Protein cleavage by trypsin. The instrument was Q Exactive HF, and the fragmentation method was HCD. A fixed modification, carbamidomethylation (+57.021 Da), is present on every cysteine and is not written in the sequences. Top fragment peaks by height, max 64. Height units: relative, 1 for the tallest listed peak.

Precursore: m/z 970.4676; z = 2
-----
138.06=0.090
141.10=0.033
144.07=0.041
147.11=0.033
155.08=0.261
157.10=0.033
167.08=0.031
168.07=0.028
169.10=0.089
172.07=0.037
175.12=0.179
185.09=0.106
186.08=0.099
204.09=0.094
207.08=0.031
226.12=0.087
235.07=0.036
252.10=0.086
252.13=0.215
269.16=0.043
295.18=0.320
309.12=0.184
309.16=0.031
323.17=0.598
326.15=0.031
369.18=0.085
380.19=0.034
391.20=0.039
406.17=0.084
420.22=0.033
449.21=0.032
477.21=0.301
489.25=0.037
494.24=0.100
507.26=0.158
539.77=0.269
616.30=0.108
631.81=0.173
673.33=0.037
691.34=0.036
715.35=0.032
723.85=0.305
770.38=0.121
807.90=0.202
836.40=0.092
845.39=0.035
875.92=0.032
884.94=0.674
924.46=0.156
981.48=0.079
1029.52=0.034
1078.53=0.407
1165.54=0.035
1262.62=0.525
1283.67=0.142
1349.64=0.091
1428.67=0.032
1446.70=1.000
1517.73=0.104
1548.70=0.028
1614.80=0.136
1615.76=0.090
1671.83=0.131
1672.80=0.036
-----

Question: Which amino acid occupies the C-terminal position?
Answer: Arginine (R).

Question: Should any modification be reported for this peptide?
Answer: None.

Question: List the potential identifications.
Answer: GNPGPAPSPSPGPGPGPGASER (99%)

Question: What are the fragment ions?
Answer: 1446.70 -> y16, 884.94 -> y20²⁺, 323.17 -> internal-PGPA, 1262.62 -> y14, 1078.53 -> y12, 723.85 -> y16²⁺, 477.21 -> b6-NH3, 539.77 -> y12²⁺, 155.08 -> internal-PG, 252.13 -> internal-PGP, 807.90 -> y18²⁺, 309.12 -> b4-NH3, 175.12 -> y1, 631.81 -> y14²⁺, 507.26 -> internal-PGPAPS, 924.46 -> y10, 1614.80 -> y18, 1671.83 -> y19, 770.38 -> y8, 616.30 -> y6, 185.09 -> internal-PS, 1517.73 -> y17, 494.24 -> b6, 836.40 -> y19²⁺, 1349.64 -> y15, 169.10 -> internal-PA, 226.12 -> internal-GPA, 252.10 -> b3-NH3, 369.18 -> internal-PSPS, 406.17 -> b5-NH3, 981.48 -> y11, 391.20 -> y3, 172.07 -> b2, 673.33 -> y7, 845.39 -> b10-NH3, 1165.54 -> y13, 380.19 -> internal-PGPGA, 141.10 -> internal-PA-CO, 420.22 -> internal-PGPAP, 157.10 -> internal-PS-CO, 875.92 -> y20-H2O²⁺, 1428.67 -> y16-H2O, 167.08 -> internal-PS-H2O, 309.16 -> internal-PGPG, 326.15 -> b4

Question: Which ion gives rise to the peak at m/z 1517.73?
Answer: The peak at m/z 1517.73 is assigned to y17, which represents the last 17 residues (APSPSPGPGPGPGASER), charge 1+.

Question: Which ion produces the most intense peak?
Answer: The ion y16 gives the peak at m/z 1446.70; it corresponds to the last 16 residues (PSPSPGPGPGPGASER), charge 1+.

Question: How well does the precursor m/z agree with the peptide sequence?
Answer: By calculation the m/z is 970.4665, which means an error of +1.2 ppm.

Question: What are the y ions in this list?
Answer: y1, y3, y6, y7, y8, y10, y11, y12, y13, y14, y15, y16, y17, y18, y19 and y20.